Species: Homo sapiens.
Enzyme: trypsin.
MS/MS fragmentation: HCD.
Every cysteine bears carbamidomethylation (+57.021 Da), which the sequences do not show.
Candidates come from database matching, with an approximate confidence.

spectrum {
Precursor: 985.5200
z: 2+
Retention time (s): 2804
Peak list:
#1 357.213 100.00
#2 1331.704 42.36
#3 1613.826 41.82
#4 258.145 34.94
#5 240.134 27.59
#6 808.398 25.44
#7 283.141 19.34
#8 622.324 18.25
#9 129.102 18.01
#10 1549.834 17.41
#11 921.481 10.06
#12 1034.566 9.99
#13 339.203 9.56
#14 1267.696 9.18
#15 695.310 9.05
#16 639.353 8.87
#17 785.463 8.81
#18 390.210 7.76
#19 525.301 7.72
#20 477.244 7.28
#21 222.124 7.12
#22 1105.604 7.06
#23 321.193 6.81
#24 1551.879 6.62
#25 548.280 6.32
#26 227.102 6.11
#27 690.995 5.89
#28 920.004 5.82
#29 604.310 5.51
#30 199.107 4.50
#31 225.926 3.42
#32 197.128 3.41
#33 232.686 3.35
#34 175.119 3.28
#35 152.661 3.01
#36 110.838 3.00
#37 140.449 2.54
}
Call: EKVPANPEALLLM(ox)ASSQR 0.99
Modified residues: oxidation on M13
Intensity explained: 85%
Source protein: Rho GTPase-activating protein 22 (ARHGAP22, Q7Z5H3)
Position in protein: 114-131
Protein's organism: Homo sapiens
Neutral mass: 1969.025 Da
Order taken from the database: E1-K2, P4-A5, P7-E8, S16-Q17
Assignments:
175.119	y1
197.128	int VP
199.107	int PE-28
227.102	int PE
240.134	b2-18
258.145	b2
283.141	int PAN
339.203	b3-18
357.213	b3
390.210	y3
477.244	y4
525.301	b5
548.280	y5
622.324	b6-17
639.353	b6
695.310	y6
808.398	y7
921.481	y8
1034.566	y9
1105.604	y10
1267.696	y12-64
1331.704	y12
1549.834	y15-64
1613.826	y15